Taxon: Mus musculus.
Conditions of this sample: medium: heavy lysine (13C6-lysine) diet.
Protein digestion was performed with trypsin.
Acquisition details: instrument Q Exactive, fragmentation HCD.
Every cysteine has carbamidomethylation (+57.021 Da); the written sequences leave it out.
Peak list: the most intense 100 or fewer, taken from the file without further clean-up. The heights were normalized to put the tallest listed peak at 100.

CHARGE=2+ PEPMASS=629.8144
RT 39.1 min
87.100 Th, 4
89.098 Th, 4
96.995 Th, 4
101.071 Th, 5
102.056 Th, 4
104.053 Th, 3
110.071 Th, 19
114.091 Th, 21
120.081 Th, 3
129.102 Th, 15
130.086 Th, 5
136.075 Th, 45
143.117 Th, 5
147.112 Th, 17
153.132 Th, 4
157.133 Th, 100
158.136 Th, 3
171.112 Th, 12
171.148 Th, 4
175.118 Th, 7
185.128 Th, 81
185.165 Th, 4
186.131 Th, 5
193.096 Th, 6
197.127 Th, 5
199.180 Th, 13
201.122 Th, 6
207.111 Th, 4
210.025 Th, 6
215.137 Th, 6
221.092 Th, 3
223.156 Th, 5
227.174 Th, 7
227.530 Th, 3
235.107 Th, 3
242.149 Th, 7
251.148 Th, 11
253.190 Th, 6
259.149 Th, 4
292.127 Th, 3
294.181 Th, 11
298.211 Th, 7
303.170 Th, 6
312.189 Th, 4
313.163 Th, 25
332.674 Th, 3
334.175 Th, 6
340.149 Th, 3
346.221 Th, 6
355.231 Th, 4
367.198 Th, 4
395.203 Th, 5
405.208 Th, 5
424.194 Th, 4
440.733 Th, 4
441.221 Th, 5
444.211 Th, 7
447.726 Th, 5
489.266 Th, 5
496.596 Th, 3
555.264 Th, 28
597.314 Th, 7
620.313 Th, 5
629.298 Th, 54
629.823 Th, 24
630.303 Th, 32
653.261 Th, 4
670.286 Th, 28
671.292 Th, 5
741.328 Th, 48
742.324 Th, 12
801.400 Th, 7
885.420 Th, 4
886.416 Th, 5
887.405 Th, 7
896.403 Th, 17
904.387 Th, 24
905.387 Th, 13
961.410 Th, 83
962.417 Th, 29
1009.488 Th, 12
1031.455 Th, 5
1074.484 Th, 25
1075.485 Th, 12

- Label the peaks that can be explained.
  * 153.132 = y1 +K(+6)
* 313.163 = y2 +C
* 441.221 = y3 +Q
* 555.264 = y4 +N
* 670.286 = y5 +D
* 741.328 = y6 +A
* 904.387 = y7 +Y
* 961.410 = y8 +G
* 1074.484 = y9 +L
* 185.128 = b2 +AL
* 298.211 = b3 +L
* 355.231 = b4 +G
* 424.194 = y3-NH3
* 653.261 = y5-NH3
* 157.133 = a2
* 143.117 = internal-LG-CO
* 171.112 = internal-LG
* 193.096 = internal-GY-CO
* 199.180 = internal-LL-CO
* 207.111 = internal-YA-CO
* 221.092 = internal-GY
* 227.174 = internal-LL
* 235.107 = internal-YA
* 292.127 = internal-GYA
* 334.175 = internal-LGY
* 101.071 = immonium Q
* 136.075 = immonium Y
* 158.136 = a2 isotope
* 186.131 = b2 isotope
* 671.292 = y5 isotope
* 905.387 = y7 isotope
* 962.417 = y8 isotope
* 1075.485 = y9 isotope

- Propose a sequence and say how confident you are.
  ALLGYADNQCK(+6) (99%)

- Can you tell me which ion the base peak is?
  The identity of the m/z 157.133 peak is a2: the first 2 residues (AL), charge 1+, minus CO.